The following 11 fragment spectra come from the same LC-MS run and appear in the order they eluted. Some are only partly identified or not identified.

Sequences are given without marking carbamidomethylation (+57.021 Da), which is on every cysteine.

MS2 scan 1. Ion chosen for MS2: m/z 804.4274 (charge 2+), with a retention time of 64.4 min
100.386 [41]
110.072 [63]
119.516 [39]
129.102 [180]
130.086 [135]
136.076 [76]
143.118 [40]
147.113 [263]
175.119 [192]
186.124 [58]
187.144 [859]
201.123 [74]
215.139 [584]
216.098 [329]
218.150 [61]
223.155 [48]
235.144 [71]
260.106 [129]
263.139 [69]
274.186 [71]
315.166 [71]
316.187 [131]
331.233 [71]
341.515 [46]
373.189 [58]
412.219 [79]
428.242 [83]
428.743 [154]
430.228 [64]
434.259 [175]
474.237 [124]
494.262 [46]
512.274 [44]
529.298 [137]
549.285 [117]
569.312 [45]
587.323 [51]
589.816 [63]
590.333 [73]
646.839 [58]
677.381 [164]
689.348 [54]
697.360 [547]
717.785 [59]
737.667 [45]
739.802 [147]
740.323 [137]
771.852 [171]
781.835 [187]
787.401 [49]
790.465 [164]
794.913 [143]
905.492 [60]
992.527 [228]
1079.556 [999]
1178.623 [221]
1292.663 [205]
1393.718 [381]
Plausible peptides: no reliable match

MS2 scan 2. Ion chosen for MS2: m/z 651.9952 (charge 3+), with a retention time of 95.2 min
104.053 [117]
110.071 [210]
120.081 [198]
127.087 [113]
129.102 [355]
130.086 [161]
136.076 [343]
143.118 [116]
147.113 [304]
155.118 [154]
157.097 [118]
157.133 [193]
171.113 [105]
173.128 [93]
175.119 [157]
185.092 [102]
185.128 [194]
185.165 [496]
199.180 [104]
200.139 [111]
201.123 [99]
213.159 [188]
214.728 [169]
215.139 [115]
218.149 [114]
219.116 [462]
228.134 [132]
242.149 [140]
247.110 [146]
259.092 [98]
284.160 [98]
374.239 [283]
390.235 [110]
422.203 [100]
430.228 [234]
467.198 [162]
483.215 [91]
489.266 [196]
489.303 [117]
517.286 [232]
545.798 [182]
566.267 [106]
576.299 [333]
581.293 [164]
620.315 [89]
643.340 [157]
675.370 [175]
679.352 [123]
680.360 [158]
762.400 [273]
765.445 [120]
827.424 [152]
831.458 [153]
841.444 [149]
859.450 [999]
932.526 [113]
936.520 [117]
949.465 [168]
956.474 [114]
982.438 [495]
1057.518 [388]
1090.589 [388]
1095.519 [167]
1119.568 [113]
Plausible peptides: {"GDMIVHTNNLPSVSN[Deamidated]NLK": "fairly confident, 85%"}
Mods: deamidation on N15; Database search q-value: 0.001
Matched peaks:
| m/z | ion |
|---|---|
| 104.053 | immonium M |
| 110.071 | immonium H |
| 129.102 | y1-H2O |
| 130.086 | y1-NH3 |
| 147.113 | y1 |
| 284.160 | int. PSV |
| 374.239 | y3 |
| 430.228 | y8²⁺ |
| 467.198 | int. HTNN |
| 483.215 | b9-NH3²⁺ |
| 489.266 | y4 |
| 576.299 | y5 |
| 675.370 | y6 |
| 762.400 | y7 |
| 841.444 | y8-H2O |
| 859.450 | y8 |
| 982.438 | b9 |
| 1095.519 | b10 |

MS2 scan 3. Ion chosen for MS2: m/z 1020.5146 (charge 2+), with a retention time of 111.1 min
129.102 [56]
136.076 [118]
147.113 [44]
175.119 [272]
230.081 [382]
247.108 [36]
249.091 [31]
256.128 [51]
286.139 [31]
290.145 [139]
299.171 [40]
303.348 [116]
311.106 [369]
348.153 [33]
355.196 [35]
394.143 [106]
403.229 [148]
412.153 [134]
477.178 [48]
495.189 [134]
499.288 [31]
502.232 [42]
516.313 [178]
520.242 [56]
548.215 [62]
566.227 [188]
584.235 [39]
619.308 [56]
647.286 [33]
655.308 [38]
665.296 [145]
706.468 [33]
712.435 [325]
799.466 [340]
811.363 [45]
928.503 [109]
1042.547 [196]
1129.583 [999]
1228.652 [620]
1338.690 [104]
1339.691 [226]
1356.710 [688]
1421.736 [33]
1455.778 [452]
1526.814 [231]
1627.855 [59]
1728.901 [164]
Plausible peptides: {"YM[Oxidation]LEAVSVSNESPVLLDR picked at isotope +2": "confident, 99%"}
Mods: oxidation on M2; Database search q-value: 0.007
Matched peaks:
| m/z | ion |
|---|---|
| 136.076 | immonium Y |
| 175.119 | y1 |
| 247.108 | b2-CH4SO |
| 290.145 | y2 |
| 311.106 | b2 |
| 403.229 | y3 |
| 499.288 | y4-NH3 |
| 516.313 | y4 |
| 712.435 | y6 |
| 799.466 | y7 |
| 928.503 | y8 |
| 1042.547 | y9 |
| 1129.583 | y10 |
| 1228.652 | y11 |

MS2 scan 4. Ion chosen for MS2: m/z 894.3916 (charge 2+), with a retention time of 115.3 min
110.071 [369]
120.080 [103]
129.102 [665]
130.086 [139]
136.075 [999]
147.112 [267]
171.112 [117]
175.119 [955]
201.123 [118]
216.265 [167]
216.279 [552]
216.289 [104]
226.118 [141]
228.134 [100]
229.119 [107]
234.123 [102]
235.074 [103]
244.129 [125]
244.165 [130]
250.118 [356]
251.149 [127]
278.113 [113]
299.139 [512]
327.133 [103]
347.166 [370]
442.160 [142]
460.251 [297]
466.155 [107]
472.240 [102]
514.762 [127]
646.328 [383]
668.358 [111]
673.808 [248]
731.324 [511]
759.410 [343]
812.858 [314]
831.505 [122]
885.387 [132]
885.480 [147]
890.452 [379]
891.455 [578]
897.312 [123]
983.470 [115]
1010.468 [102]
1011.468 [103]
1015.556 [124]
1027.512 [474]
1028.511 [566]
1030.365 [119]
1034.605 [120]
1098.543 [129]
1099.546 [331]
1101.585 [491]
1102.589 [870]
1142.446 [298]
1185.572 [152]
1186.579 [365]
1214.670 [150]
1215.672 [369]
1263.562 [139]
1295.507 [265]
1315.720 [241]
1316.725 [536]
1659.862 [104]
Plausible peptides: {"YYDCSAHMLWIGDR picked at isotope +1": "confident, 99%"}
Mods: only the fixed ones; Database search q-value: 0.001
Matched peaks:
| m/z | ion |
|---|---|
| 110.071 | immonium H |
| 136.075 | immonium Y |
| 175.119 | y1 |
| 299.139 | a2 |
| 327.133 | b2 |
| 347.166 | y3 |
| 442.160 | b3 |
| 460.251 | y4 |
| 646.328 | y5 |
| 759.410 | y6 |
| 890.452 | y7 |
| 891.455 | y7+i |
| 897.312 | b7 |
| 1027.512 | y8 |
| 1028.511 | y8+i |
| 1098.543 | y9 |
| 1099.546 | y9+i |
| 1185.572 | y10 |
| 1186.579 | y10+i |

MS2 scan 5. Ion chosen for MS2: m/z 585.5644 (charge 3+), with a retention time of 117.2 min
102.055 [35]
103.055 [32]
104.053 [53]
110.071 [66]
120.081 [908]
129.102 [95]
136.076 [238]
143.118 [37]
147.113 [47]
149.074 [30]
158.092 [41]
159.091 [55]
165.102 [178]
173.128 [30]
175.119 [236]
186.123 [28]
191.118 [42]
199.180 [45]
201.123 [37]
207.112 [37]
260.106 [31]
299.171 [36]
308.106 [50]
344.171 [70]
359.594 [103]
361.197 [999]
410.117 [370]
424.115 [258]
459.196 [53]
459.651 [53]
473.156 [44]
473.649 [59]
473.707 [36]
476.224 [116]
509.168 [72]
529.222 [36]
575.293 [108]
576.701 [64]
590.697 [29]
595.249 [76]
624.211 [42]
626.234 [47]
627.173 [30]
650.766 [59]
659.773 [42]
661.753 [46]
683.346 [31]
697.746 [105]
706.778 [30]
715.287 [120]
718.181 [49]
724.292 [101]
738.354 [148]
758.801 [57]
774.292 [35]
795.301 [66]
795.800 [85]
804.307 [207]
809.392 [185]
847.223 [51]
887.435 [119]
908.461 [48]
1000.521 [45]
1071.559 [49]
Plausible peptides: {"FCEENEVAYVDWR and a calcium ion in place of two protons (+37.947 Da), position not fixed by the fragments": "fairly confident, 90%"}
Matched peaks:
| m/z | ion |
|---|---|
| 102.055 | immonium E |
| 120.081 | immonium F |
| 136.076 | immonium Y |
| 158.092 | y1-NH3 |
| 159.091 | immonium W |
| 175.119 | y1 |
| 308.106 | b2 |
| 344.171 | y2-NH3 |
| 361.197 | y2 |
| 459.196 | y3-NH3 |
| 476.224 | y3 |
| 575.293 | y4 |
| 650.766 | y10-H2O²⁺ |
| 659.773 | y10²⁺ |
| 715.287 | y11-H2O²⁺ |
| 718.181 | b5 |
| 724.292 | y11²⁺ |
| 738.354 | y5 |
| 795.301 | y12-H2O²⁺ |
| 795.800 | y12-NH3²⁺ |
| 804.307 | y12²⁺ |
| 809.392 | y6 |
| 847.223 | b6 |
| 908.461 | y7 |

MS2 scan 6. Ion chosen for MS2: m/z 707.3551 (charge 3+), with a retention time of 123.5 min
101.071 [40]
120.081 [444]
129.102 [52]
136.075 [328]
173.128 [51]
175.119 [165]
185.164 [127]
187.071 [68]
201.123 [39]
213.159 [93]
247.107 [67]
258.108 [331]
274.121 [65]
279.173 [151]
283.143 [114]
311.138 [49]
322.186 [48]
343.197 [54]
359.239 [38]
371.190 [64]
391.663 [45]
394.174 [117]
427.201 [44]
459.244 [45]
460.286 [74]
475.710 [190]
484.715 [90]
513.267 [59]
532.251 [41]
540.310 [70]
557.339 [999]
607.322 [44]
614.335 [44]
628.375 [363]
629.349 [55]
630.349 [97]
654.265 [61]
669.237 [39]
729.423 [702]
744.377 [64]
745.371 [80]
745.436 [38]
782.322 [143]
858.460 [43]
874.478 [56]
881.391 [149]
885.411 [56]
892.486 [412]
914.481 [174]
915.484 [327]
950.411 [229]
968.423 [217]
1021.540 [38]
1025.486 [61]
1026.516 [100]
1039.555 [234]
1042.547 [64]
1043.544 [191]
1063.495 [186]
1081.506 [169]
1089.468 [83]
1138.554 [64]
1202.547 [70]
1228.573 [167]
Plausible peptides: no confident match

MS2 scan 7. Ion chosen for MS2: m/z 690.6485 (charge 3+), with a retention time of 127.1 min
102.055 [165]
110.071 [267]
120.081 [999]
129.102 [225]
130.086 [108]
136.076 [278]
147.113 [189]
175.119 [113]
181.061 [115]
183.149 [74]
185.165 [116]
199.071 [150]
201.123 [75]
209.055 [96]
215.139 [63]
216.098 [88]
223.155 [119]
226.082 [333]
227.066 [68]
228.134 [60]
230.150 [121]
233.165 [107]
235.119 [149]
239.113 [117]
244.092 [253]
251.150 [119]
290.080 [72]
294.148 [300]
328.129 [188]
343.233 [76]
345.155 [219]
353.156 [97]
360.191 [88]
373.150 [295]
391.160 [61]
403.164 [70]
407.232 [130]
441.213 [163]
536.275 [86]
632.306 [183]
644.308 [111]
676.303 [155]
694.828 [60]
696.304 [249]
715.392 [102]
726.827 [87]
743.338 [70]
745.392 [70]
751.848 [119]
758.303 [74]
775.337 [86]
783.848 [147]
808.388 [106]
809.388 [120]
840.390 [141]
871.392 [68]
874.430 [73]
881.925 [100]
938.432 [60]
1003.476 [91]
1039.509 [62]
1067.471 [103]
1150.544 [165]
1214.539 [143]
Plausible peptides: unassigned

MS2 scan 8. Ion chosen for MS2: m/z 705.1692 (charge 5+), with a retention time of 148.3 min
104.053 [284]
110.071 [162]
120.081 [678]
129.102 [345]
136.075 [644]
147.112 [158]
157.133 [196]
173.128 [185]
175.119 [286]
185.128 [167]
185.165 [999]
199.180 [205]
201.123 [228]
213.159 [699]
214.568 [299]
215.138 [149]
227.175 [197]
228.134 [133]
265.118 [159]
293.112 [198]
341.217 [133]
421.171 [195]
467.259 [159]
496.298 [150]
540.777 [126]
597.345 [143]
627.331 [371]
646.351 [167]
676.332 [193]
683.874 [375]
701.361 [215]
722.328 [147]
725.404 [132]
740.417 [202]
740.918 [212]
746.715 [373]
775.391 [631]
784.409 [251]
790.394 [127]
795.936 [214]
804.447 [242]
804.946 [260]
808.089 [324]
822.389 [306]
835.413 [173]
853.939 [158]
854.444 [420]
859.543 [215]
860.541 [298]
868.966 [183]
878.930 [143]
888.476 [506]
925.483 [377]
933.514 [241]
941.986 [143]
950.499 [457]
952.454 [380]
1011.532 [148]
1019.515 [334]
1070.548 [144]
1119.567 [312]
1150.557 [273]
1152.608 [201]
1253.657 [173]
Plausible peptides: {"VGVLHSLSGTM[Oxidation]AISETTLKDTMLMLIDEQNKK picked at isotope +2": "tentative, 60%"}
Matched peaks:
| m/z | ion |
|---|---|
| 104.053 | immonium M |
| 110.071 | immonium H |
| 129.102 | a2 |
| 147.112 | y1 |
| 467.259 | b10-H2O²⁺ |
| 540.777 | b11-H2O²⁺ |
| 646.351 | y5 |
| 701.361 | precursor-NH3⁵⁺ |
| 746.715 | y19³⁺ |
| 784.409 | y20³⁺ |
| 808.089 | y21³⁺ |
| 853.939 | y14²⁺ |
| 854.444 | y14²⁺+i |
| 933.514 | b10-H2O |
| 1011.532 | y17²⁺ |
| 1070.548 | b21-H2O²⁺ |
| 1119.567 | y19²⁺ |

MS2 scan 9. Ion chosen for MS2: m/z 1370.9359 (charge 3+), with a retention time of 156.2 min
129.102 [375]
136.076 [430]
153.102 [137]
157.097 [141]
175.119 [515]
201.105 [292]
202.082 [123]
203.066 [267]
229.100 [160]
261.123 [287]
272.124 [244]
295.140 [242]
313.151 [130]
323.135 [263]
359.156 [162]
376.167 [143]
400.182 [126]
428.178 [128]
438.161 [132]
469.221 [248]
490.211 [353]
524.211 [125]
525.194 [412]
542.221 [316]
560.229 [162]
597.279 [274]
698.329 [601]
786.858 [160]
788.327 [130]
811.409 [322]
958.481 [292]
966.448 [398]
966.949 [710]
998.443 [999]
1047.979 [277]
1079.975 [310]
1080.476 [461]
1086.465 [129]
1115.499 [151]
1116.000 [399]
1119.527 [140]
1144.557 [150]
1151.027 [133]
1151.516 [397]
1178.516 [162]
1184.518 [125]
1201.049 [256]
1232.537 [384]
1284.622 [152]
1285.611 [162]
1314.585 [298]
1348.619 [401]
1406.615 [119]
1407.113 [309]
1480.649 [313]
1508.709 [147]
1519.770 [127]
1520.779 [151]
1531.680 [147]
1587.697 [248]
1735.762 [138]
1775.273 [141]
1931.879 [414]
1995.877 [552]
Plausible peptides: {"GVDSSNPMFNTFANYYAAYPYYSHGM[Oxidation]WFITQMYR picked at isotope +2": "confident, 99%"}
Mods: oxidation on M26; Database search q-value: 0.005
Matched peaks:
| m/z | ion |
|---|---|
| 129.102 | a2 |
| 136.076 | immonium Y |
| 157.097 | b2 |
| 175.119 | y1 |
| 201.105 | int. PM-CO |
| 202.082 | int. SN |
| 203.066 | int. DS |
| 229.100 | int. PM |
| 261.123 | int. YP |
| 272.124 | b3 |
| 359.156 | b4 |
| 376.167 | int. PMF |
| 428.178 | b5-H2O |
| 469.221 | y3 |
| 490.211 | int. NPMF |
| 542.221 | b6-H2O |
| 560.229 | b6 |
| 597.279 | y4 |
| 698.329 | y5 |
| 786.858 | y12²⁺ |
| 788.327 | b8 |
| 811.409 | y6 |
| 958.481 | y7 |
| 966.448 | y15-CH4SO²⁺ |
| 966.949 | y15-CH4SO²⁺+i |
| 998.443 | y15²⁺ |
| 1047.979 | y16-CH4SO²⁺ |
| 1079.975 | y16²⁺ |
| 1080.476 | y16²⁺+i |
| 1115.499 | y17²⁺ |
| 1116.000 | y17²⁺+i |
| 1144.557 | y8 |
| 1151.027 | y18²⁺ |
| 1232.537 | y19²⁺ |
| 1284.622 | y10-CH4SO |
| 1348.619 | y10 |
| 1406.615 | y22²⁺ |
| 1407.113 | y22²⁺+i |
| 1508.709 | y12-CH4SO |
| 1587.697 | y25²⁺ |
| 1735.762 | y13 |
| 1775.273 | y28²⁺ |
| 1931.879 | y15-CH4SO |
| 1995.877 | y15 |

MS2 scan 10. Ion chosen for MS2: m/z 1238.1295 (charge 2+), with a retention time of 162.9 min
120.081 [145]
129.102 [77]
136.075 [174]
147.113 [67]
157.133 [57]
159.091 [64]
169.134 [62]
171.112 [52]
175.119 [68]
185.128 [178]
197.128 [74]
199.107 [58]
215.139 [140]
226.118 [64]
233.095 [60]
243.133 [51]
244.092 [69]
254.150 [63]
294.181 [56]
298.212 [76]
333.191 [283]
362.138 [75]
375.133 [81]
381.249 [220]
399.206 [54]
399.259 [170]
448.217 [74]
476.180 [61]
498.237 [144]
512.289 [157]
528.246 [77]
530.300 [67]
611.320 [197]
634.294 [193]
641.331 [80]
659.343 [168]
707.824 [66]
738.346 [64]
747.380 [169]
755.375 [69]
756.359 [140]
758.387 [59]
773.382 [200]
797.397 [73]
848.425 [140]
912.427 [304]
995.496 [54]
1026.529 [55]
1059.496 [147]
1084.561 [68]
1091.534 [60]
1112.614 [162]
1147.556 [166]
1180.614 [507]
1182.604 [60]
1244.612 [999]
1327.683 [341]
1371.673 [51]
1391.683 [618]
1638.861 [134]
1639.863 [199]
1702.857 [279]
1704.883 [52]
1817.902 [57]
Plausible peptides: unassigned

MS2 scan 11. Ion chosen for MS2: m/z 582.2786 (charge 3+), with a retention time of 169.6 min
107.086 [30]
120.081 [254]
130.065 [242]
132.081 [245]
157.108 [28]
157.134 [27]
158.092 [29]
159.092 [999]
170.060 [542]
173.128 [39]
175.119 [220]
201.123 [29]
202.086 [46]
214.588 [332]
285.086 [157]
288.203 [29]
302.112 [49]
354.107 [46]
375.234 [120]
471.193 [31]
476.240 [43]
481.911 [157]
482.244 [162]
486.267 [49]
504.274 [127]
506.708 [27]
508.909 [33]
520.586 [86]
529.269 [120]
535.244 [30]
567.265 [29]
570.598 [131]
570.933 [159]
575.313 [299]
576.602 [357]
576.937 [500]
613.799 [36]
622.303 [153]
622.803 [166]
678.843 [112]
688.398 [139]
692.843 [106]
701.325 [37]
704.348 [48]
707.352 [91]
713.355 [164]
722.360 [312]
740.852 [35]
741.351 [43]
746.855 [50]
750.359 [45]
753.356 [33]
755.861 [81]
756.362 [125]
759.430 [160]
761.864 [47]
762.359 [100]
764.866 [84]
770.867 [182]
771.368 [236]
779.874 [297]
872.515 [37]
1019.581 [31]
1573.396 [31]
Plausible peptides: {"WDSLGEFLALAESLR with a calcium ion in place of two protons (+37.947 Da); the site is not settled": "fairly confident, 90%"}
Matched peaks:
| m/z | ion |
|---|---|
| 120.081 | immonium F |
| 157.108 | y1-H2O |
| 158.092 | y1-NH3 |
| 159.092 | immonium W |
| 173.128 | int. SL-CO |
| 175.119 | y1 |
| 201.123 | int. SL |
| 288.203 | y2 |
| 302.112 | b2 |
| 375.234 | y3 |
| 481.911 | y13³⁺ |
| 482.244 | y13³⁺+i |
| 486.267 | y4-H2O |
| 504.274 | y4 |
| 575.313 | y5 |
| 576.602 | precursor-NH3³⁺ |
| 576.937 | precursor-NH3³⁺+i |
| 622.303 | y11²⁺ |
| 622.803 | y11²⁺+i |
| 678.843 | y12²⁺ |
| 688.398 | y6 |
| 713.355 | y13-H2O²⁺ |
| 722.360 | y13²⁺ |
| 759.430 | y7 |
| 770.867 | y14-H2O²⁺ |
| 771.368 | y14-NH3²⁺ |
| 779.874 | y14²⁺ |
| 872.515 | y8 |
| 1019.581 | y9 |

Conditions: Proteins were proteolysed with trypsin.